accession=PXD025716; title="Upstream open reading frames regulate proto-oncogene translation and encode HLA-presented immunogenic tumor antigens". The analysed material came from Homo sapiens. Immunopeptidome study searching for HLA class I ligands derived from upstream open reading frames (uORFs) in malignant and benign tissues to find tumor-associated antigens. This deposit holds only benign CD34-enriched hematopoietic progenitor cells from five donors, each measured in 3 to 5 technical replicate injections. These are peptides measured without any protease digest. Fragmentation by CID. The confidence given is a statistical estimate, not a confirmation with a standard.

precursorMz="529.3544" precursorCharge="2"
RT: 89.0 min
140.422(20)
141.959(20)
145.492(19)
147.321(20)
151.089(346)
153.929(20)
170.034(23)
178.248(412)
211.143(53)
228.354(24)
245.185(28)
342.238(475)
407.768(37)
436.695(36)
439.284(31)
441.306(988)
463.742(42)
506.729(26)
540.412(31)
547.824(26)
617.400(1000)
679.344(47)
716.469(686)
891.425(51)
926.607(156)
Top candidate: KYILVVPLI (firm, 99%)
Mods: none; Molecular formula: C54H92N10O11; Theoretical neutral mass: 1056.6947 Da; Organism: Homo sapiens; Observed mass: 1056.694 Da; Order not shown by the fragments: K1-V5
Peak labels:
140.422(20) "n/a"
141.959(20) "n/a"
145.492(19) "n/a"
147.321(20) "n/a"
151.089(346) "n/a"
153.929(20) "n/a"
170.034(23) "n/a"
178.248(412) "n/a"
211.143(53) "internal PL"
228.354(24) "n/a"
245.185(28) "y2"
342.238(475) "y3"
407.768(37) "n/a"
436.695(36) "n/a"
439.284(31) "n/a"
441.306(988) "y4"
463.742(42) "n/a"
506.729(26) "n/a"
540.412(31) "n/a"
547.824(26) "n/a"
617.400(1000) "b5"
679.344(47) "n/a"
716.469(686) "b6"
891.425(51) "n/a"
926.607(156) "b8"